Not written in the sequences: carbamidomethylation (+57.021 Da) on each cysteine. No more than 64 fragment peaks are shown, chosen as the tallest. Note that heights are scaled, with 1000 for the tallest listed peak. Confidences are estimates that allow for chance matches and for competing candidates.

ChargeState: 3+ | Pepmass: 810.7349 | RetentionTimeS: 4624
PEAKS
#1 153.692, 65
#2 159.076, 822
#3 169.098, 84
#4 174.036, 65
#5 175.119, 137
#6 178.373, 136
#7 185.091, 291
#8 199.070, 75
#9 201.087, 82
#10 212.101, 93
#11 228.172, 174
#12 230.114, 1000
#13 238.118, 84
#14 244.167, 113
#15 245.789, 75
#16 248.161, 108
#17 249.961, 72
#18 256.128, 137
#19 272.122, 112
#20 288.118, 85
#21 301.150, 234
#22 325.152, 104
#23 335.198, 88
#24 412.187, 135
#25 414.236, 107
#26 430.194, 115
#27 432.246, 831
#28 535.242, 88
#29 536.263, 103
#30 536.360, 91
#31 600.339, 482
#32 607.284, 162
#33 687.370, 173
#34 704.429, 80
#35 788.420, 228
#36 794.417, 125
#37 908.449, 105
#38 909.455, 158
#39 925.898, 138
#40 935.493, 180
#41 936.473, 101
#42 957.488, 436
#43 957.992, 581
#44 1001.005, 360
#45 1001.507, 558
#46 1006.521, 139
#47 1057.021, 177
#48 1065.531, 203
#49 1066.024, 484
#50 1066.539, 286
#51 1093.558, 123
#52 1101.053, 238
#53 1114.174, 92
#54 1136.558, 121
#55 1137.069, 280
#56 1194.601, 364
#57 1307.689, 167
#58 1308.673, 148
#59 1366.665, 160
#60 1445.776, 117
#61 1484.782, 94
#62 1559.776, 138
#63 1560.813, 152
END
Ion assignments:
248.161 y2 +TK
335.198 y3 +S
432.246 y4 +P
600.339 y6 +PA
687.370 y7 +S
788.420 y8 +T
935.493 y9 +F
1006.521 y10 +A
1093.558 y11 +S
1194.601 y12 +T
1307.689 y13 +L
1559.776 y15 +N(+0.98)H
957.488 y19++
1001.005 y20++ +S
1065.531 y21++ +E
1101.053 y22++ +A
1136.558 y23++ +A
159.076 b2 +SA
230.114 b3 +A
301.150 b4 +A
430.194 b5 +E
414.236 y4-H2O
1057.021 y21-NH3++
212.101 b3-H2O
412.187 b5-H2O
169.098 internal PA
185.091 internal SP
201.087 internal AE
238.118 internal PSA-H2O
256.128 internal PSA
288.118 internal AES
607.284 internal PSAVN(+0.98)H
957.992 y19++ isotope
1001.507 y20++ isotope
1066.024 y21++ isotope
1137.069 y23++ isotope
Match: SAAAESPSAVN(+0.98)HLTSAFTSPAPSTK
Certainty: strong, 95%
Formula: C104H164N28O39
Mass error: +4.9 ppm
Explained intensity: 76%
Cleavages seen: 17 of 24
Observed mass: 2429.183 Da
Residues the ladder does not order: S1-A2, P7-V10, N11-H12, P20-A21, T24-K25

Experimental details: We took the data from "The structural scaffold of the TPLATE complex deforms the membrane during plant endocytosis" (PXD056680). The analysed material came from Arabidopsis thaliana. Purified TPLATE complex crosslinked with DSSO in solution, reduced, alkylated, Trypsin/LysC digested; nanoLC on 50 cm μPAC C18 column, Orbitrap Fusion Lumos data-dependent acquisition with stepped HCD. Protein cleavage by trypsin.